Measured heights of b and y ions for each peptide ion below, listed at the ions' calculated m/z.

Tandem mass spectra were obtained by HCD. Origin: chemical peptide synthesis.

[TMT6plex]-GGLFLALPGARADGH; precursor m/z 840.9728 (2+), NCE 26
156.08(6.00) y1+
213.10(3.00) y2+
287.19(2.00) b1+
344.21(3.00) b2+
399.16(1.00) y4+
457.30(10.00) b3+
604.37(11.00) b4+
641.90(4.00) b11++
677.41(1.00) b12++
683.32(1.00) y7+
717.45(12.00) b5+
734.93(100.00) b13++
763.44(10.00) b14++
780.37(29.00) y8+
788.49(17.00) b6+
893.46(8.00) y9+
901.57(23.00) b7+
964.50(10.00) y10+
1077.58(6.00) y11+
1224.65(5.00) y12+

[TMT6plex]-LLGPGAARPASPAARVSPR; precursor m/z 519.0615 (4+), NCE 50
175.12(56.98) y1+
272.17(22.00) y2+
314.18(4.00) y9+++
343.25(91.99) b1+
359.20(22.00) y3+
427.25(12.00) y8++
456.34(48.00) b2+
458.27(26.00) y4+
470.77(7.00) y9++
483.31(13.00) b8++
506.29(10.00) y10++
513.36(100.00) b3+
539.97(3.00) y17+++
554.81(31.01) y11++
567.35(9.00) b10++
610.87(18.01) b11++
614.37(12.00) y5+
667.43(37.01) b5+
685.41(3.00) y6+
694.91(3.00) b13++
738.47(17.00) b6+
808.48(4.00) b15++
853.50(4.00) y8+
1011.57(3.00) y10+
1108.62(10.00) y11+

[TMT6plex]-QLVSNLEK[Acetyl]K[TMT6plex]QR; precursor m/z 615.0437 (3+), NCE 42
175.12(52.00) y1+
303.18(13.00) y2+
330.72(3.00) y3++
358.23(100.00) b1+
415.77(22.00) y4++
471.31(75.00) b2+
480.30(5.00) y5++
536.84(4.00) y6++
570.38(42.99) b3+
593.86(6.00) y7++
637.37(10.00) y8++
657.41(32.01) b4+
660.44(9.00) y3+
686.91(9.00) y9++
743.45(22.00) y10++
770.98(5.00) b9++
771.46(40.99) b5+
830.54(9.00) y4+
835.01(13.00) b10++
884.54(11.00) b6+
959.58(9.00) y5+
1013.58(12.00) b7+
1072.67(6.00) y6+
1186.71(6.00) y7+
1273.74(18.99) y8+
1372.81(8.00) y9+
1485.90(4.00) y10+

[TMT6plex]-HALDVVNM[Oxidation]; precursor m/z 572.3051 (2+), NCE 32
166.05(25.00) y1+
280.10(37.99) y2+
333.69(42.99) b4++
367.23(10.00) b1+
379.16(3.00) y3+
383.23(18.99) b5++
432.76(3.00) b6++
438.27(12.00) b2+
489.78(2.00) b7++
551.35(16.00) b3+
666.38(100.00) b4+
765.45(73.00) b5+
864.51(37.01) b6+
978.56(11.00) b7+